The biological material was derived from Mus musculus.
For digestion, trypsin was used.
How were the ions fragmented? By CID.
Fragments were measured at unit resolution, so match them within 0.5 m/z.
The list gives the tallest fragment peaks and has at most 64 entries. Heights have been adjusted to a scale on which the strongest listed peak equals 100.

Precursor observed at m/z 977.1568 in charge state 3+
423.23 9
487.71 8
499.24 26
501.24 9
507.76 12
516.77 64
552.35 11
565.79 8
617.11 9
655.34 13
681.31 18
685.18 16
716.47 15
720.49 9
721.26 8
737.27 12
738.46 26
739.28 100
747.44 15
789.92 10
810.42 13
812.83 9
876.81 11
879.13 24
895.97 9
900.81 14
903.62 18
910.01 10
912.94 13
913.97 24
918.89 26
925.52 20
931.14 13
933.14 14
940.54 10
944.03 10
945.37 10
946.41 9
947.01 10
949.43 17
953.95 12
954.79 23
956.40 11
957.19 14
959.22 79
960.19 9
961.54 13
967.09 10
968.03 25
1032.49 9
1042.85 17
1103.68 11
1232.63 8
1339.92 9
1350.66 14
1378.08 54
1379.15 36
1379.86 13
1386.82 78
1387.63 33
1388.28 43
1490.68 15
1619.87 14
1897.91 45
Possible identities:
1. (tmt)-K(tmt)EEEEEEEEYDEGSNLK(tmt)R	0.99
Molecular formula: C115[13C]12H200N27[15N]3O48; Error: +1.4 ppm; Matched intensity: 31%; Bond coverage: 11 of 17; Precursor neutral mass: 2928.449 Da
What each peak is:
423.23 9 b3++
487.71 8 b4++
499.24 26 ?
501.24 9 ?
507.76 12 ?
516.77 64 y7++
552.35 11 b5++
565.79 8 ?
617.11 9 b6++
655.34 13 ?
681.31 18 b7++
685.18 16 ?
716.47 15 b2
720.49 9 y10++
721.26 8 ?
737.27 12 ?
738.46 26 ?
739.28 100 ?
747.44 15 ?
789.92 10 ?
810.42 13 b9++
812.83 9 ?
876.81 11 ?
879.13 24 ?
895.97 9 ?
900.81 14 ?
903.62 18 y6
910.01 10 ?
912.94 13 ?
913.97 24 y13++
918.89 26 ?
925.52 20 ?
931.14 13 ?
933.14 14 ?
940.54 10 b11-H2O++
944.03 10 ?
945.37 10 ?
946.41 9 ?
947.01 10 ?
949.43 17 b11++
953.95 12 ?
954.79 23 ?
956.40 11 ?
957.19 14 ?
959.22 79 ?
960.19 9 ?
961.54 13 ?
967.09 10 ?
968.03 25 ?
1032.49 9 y7
1042.85 17 b13++ or y15++
1103.68 11 b5
1232.63 8 b6
1339.92 9 ?
1350.66 14 ?
1378.08 54 b17++
1379.15 36 ?
1379.86 13 ?
1386.82 78 ?
1387.63 33 ?
1388.28 43 ?
1490.68 15 b8
1619.87 14 b9
1897.91 45 b11